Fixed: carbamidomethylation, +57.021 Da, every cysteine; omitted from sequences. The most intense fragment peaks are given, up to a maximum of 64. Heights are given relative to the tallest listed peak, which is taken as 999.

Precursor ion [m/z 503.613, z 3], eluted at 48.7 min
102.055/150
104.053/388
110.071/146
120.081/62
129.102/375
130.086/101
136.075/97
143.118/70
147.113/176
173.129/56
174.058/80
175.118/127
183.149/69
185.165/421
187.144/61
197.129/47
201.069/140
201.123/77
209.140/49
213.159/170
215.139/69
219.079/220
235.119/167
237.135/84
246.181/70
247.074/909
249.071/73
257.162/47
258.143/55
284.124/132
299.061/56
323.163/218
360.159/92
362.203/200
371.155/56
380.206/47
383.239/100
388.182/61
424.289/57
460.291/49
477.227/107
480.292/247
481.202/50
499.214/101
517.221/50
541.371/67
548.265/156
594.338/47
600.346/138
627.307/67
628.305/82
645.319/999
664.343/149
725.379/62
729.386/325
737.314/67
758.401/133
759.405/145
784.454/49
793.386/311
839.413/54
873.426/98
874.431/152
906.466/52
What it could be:
#1 KVLTVENMNPHVK: confident
Modified residues: none; Calculated monoisotopic mass: 1507.8181 Da; Intensity explained: 22%; Cleavages seen: 8 of 12; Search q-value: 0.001; Source protein: alanine transaminase (DPMN_092291, A0A9D4R0U8); Peptide ends: one end was not made by the enzyme; Order not fixed by the main ion series: K1-V5
What each peak is: immonium E at 102.06, immonium M at 104.05, immonium H at 110.07, y1-H2O at 129.10, y1-NH3 at 130.09, y1 at 147.11, y2 at 246.18, y3 at 383.24, b4-H2O at 424.29, y4 at 480.29, b5 at 541.37, y5 at 594.34, y6 at 725.38, b7 at 784.45, y7 at 839.41

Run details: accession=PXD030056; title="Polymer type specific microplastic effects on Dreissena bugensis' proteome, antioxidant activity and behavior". The sample was sourced from Dreissena rostriformis bugensis. Sample conditions: material: digestive gland. Protein cleavage by trypsin. Analysis was carried out on Q Exactive HF-X.